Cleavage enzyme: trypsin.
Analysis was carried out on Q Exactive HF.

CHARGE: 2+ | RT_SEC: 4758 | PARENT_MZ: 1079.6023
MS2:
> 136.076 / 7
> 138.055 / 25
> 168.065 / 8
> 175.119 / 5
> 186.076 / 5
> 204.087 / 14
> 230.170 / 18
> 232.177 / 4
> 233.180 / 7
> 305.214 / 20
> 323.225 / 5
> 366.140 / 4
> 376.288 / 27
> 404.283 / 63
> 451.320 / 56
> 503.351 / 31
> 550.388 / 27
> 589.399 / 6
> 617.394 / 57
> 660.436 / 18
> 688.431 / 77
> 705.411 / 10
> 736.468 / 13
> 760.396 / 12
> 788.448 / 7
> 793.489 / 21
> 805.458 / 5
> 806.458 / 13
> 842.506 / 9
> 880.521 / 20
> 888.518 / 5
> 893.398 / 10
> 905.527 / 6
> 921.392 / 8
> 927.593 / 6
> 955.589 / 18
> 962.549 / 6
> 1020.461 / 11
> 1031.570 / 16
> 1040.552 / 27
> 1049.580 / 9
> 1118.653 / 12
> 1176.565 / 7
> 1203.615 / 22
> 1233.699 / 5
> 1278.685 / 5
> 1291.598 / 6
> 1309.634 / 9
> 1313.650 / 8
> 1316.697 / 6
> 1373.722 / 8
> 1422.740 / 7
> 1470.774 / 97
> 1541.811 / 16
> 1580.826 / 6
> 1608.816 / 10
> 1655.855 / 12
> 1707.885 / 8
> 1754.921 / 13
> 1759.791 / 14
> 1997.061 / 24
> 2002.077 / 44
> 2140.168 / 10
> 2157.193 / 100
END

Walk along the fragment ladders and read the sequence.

The precursor is at m/z 1079.6023, its charge is 2+, and its neutral mass is 2157.190 Da.

The y-ion series, read from the C-terminus, with a start of 19.018 (water plus a proton):
y1 451.320: +432.302 = K(+304.21)
y2 550.388: +99.068 = V
y3 736.468: +186.080 = W
y4 793.489: +57.021 = G
y5 880.521: +87.032 = S
y6 1040.552: +160.031 = C(+57.02)
y7 1203.615: +163.063 = Y
y8 1316.697: +113.082 = L/I
y9 1373.722: +57.025 = G
y10 1470.774: +97.052 = P
y11 1541.811: +71.037 = A
y12 1655.855: +114.044 = N
y13 1754.921: +99.066 = V
Gap from the last y ion to MH+: 403.28 = V with the terminal +304.21

The b series is read from the N-terminus and starts from a proton (1.007):
b1 404.283: +403.276 = V with the terminal +304.21
b2 503.351: +99.068 = V
b3 617.394: +114.043 = N
b4 688.431: +71.037 = A
b6 842.506: +154.075 = possibly G + P (order not shown)
b7 955.589: +113.083 = L/I
b8 1118.653: +163.064 = Y
b9 1278.685: +160.032 = C(+57.02)
b11 1422.740: +144.055 = possibly G + S (order not shown)
b12 1608.816: +186.076 = W
b13 1707.885: +99.069 = V
MH+ - H2O - last b ion: 432.30 = K(+304.21)

The match is the peptide (+304.21)-VVNAPGLYC(+57.02)SGWVK(+304.21). Its calculated mass is 2157.190 Da. The steps do not tell L from I, so the letters chosen there are not shown by the ladders.

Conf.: 0.99
Assigned peaks:
* 1470.77 = y10
* 688.43 = b4
* 404.28 = b1
* 617.39 = b3
* 451.32 = y1
* 503.35 = b2
* 550.39 = y2
* 1040.55 = y6
* 376.29 = a1
* 1203.62 = y7
* 793.49 = y4
* 305.21 = whole tag
* 880.52 = y5
* 955.59 = b7
* 660.44 = a4
* 1541.81 = y11
* 736.47 = y3
* 1754.92 = y13
* 1655.86 = y12
* 1118.65 = b8
* 1608.82 = b12
* 842.51 = b6
* 1707.89 = b13
* 1373.72 = y9
* 1422.74 = b11
* 136.08 = imm. Y
* 1580.83 = a12
* 1316.70 = y8
* 927.59 = a7
* 589.40 = a3
* 1278.69 = b9